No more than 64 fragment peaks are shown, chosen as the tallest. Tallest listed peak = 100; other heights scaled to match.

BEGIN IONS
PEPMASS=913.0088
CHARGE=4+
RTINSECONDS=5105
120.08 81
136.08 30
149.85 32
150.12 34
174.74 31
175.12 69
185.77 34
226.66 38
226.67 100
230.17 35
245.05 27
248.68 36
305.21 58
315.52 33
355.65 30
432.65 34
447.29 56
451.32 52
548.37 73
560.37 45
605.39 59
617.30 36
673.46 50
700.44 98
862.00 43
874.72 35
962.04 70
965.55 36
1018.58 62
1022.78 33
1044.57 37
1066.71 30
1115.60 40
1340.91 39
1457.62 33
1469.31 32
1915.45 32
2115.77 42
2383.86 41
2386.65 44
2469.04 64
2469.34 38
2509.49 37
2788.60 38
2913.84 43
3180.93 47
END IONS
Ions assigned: 175.12 -> y1 | 700.44 -> y6 | 1044.57 -> y10 | 1115.60 -> y11 | 447.29 -> b2 | 560.37 -> b3 | 673.46 -> b4 | 862.00 -> b12++ | 962.04 -> b14++ | 1018.58 -> b15++ | 305.21 -> tag ion
What it could be:
1) (tmtpro)-AAIISAEGDSK(tmtpro)AAELIANSLATAGDGLIELR (90%)
Modifications: a TMTpro tag on the N-terminus and a TMTpro tag on K11; Formula: C146[13C]14H272N38[15N]4O53; Error: -4.7 ppm; Share of listed intensity explained: 30%; Bond coverage: 10 of 30; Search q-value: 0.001; Protein match: Prohibitin 1 (PHB1, P35232); Protein positions: 209-239; Organism: Homo sapiens; Precursor neutral mass: 3648.006 Da

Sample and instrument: The specimen is from Homo sapiens. Digestion protease: trypsin. MS2 spectra: HCD, acquired on Orbitrap Exploris 480.